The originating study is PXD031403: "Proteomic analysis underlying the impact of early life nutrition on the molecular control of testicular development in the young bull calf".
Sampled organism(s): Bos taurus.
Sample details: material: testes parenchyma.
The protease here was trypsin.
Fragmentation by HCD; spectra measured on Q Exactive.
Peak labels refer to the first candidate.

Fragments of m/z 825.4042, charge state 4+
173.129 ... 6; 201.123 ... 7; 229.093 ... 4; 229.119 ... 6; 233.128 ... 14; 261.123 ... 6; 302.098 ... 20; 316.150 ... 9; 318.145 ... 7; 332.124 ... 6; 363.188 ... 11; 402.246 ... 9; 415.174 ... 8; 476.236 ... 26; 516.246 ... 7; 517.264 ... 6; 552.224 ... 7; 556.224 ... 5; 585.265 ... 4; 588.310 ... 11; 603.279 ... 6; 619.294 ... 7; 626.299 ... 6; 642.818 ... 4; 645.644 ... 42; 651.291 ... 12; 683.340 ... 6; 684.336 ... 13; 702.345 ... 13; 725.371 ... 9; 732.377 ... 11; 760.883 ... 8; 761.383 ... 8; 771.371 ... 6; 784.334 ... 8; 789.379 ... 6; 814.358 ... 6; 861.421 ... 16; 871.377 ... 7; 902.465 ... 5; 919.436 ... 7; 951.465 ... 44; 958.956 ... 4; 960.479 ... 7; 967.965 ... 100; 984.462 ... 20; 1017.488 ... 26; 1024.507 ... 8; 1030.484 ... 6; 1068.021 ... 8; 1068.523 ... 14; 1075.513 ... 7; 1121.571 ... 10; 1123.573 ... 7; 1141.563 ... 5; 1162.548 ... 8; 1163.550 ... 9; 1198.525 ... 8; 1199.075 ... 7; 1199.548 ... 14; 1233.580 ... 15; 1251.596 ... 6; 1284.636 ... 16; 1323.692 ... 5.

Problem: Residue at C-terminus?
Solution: Arginine, symbol R.

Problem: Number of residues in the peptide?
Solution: 30 residues in total.

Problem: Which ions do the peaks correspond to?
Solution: int. SL-CO at 173.129 | int. SL at 201.123 | int. LD at 229.119 | a2 at 233.128 | b2 at 261.123 | int. SLD at 316.150 | b3 at 318.145 | y6^2 at 363.188 | y3 at 402.246 | y8^2 at 476.236 | b5 at 516.246 | int. PGMEH at 552.224 | b6-H2O at 585.265 | y5 at 588.310 | b6 at 603.279 | y11^2 at 642.818 | y17^3 at 645.644 | int. PGMEHV at 651.291 | y18^3 at 683.340 | b7-H2O at 684.336 | b7 at 702.345 | y6 at 725.371 | y13^2 at 760.883 | a8 at 761.383 | b8-H2O at 771.371 | b8 at 789.379 | b9 at 902.465 | y16^2 at 919.436 | y8 at 951.465 | y17-H2O^2 at 958.956 | y17^2 at 967.965 | b10 at 1017.488 | y18^2 at 1024.507 | y19^2 at 1068.021 | y19^2+i at 1068.523 | y10 at 1121.571 | y20^2 at 1141.563 | y21^2 at 1199.075 | b12-H2O at 1233.580 | b12 at 1251.596 | y11 at 1284.636

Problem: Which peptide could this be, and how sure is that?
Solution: PYGPTSVSLDFSLPGMEHVYGIPEHADNLR
Confidence: firm

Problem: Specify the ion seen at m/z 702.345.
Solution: For m/z 702.345, the assignment is b7: the first 7 residues (PYGPTSV), charge 1+.

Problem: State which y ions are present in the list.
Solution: y3, y5, y6, y8, y10, y11, y13, y16, y17, y18, y19, y20 and y21.

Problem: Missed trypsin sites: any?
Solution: None were missed.